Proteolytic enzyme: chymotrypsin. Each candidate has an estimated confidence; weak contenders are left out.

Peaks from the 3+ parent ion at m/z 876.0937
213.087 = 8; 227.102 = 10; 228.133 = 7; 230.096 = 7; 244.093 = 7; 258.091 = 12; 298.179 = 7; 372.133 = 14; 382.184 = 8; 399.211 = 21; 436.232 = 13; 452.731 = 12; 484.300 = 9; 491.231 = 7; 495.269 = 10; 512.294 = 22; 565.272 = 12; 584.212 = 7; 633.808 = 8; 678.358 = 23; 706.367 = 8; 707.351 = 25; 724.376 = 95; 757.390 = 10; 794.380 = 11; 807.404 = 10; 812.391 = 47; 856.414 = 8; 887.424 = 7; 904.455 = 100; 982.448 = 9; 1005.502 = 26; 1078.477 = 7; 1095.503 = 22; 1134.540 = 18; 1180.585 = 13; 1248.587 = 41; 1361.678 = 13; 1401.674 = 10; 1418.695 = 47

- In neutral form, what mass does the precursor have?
  Neutral mass = 3 × (m/z − 1.00728) = 2625.259 Da.

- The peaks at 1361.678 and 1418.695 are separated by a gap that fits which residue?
  A gap of 57.017 fits glycine (G), residue mass 57.021.

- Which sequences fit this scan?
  {"QNRIPDPC(cam)NIGLNETPEIENRF": "firm"}

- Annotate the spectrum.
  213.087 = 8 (PD internal); 227.102 = 10 (PE internal); 228.133 = 7 (NI internal); 230.096 = 7 (PC(cam)-CO internal); 244.093 = 7 (NE internal); 258.091 = 12 (PC(cam) internal); 298.179 = 7 (?); 372.133 = 14 (PC(cam)N internal); 382.184 = 8 (b3-NH3); 399.211 = 21 (b3); 436.232 = 13 (y3); 452.731 = 12 (y7++); 484.300 = 9 (a4); 491.231 = 7 (b8++); 495.269 = 10 (b4-NH3); 512.294 = 22 (b4); 565.272 = 12 (y4); 584.212 = 7 (PDPC(cam)N internal); 633.808 = 8 (?); 678.358 = 23 (y5); 706.367 = 8 (b6-H2O); 707.351 = 25 (b6-NH3); 724.376 = 95 (b6); 757.390 = 10 (y13-H2O++); 794.380 = 11 (?); 807.404 = 10 (y6); 812.391 = 47 (?); 856.414 = 8 (?); 887.424 = 7 (y7-NH3); 904.455 = 100 (y7); 982.448 = 9 (?); 1005.502 = 26 (y8); 1078.477 = 7 (b9-NH3); 1095.503 = 22 (b9); 1134.540 = 18 (y9); 1180.585 = 13 (?); 1248.587 = 41 (y10); 1361.678 = 13 (y11); 1401.674 = 10 (y12-NH3); 1418.695 = 47 (y12)

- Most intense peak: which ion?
  Identity of m/z 904.455: y7 - the last 7 residues (PEIENRF), charge 1+.

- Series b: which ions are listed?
  b3, b4, b6, b8 and b9.